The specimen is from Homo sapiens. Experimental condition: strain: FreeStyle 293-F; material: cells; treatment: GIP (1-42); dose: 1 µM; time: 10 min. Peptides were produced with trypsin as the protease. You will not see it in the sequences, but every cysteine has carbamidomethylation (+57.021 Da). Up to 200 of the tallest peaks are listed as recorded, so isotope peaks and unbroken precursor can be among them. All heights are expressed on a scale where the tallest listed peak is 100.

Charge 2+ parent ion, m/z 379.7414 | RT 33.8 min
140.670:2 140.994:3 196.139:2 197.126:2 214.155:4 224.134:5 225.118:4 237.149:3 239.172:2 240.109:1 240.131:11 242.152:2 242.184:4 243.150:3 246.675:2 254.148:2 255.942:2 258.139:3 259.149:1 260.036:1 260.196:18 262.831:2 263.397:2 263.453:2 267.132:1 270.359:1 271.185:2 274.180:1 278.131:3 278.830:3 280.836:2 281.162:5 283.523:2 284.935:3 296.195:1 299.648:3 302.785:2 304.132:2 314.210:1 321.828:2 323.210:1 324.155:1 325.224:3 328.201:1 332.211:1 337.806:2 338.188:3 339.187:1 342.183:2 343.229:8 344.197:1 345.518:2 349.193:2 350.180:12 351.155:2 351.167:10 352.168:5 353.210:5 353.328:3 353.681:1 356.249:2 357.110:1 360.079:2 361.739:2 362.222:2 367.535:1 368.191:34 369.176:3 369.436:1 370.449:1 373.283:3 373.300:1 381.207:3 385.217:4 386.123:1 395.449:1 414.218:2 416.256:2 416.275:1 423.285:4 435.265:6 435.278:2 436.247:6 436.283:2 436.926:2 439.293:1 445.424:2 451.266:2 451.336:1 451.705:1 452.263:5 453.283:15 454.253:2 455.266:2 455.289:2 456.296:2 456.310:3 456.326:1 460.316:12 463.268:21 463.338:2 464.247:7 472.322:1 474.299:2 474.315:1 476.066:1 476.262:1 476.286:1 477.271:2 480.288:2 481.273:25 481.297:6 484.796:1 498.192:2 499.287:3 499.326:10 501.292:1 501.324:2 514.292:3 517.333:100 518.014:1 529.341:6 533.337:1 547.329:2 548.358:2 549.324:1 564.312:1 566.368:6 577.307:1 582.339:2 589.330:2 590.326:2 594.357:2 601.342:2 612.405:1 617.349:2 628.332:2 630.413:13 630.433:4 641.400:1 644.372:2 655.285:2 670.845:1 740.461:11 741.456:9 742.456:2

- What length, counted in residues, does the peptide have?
  The peptide has 7 residues.

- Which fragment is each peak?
  214.155 [a(2)], 242.152 [b(2)], 242.184 [y(2)-H2O], 260.196 [y(2)], 281.162 [b(3)-H2O], 356.249 [y(3)-NH3], 368.191 [b(4)-H2O], 369.176 [b(4)-NH3], 373.283 [y(3)], 460.316 [y(4)], 481.273 [b(5)-H2O], 499.287 [b(5)], 499.326 [y(5)-H2O], 517.333 [y(5)], 594.357 [b(6)-H2O], 612.405 [y(6)-H2O], 630.413 [y(6)]

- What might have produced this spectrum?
  QLGSILK
Confidence in the match: 98%
Alternative assignments: none close

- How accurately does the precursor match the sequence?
  Taking 379.7422 as the calculated m/z, the error equals -2.0 ppm.

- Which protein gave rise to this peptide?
  Exportin-1 (XPO1, O14980), residues 687 to 693.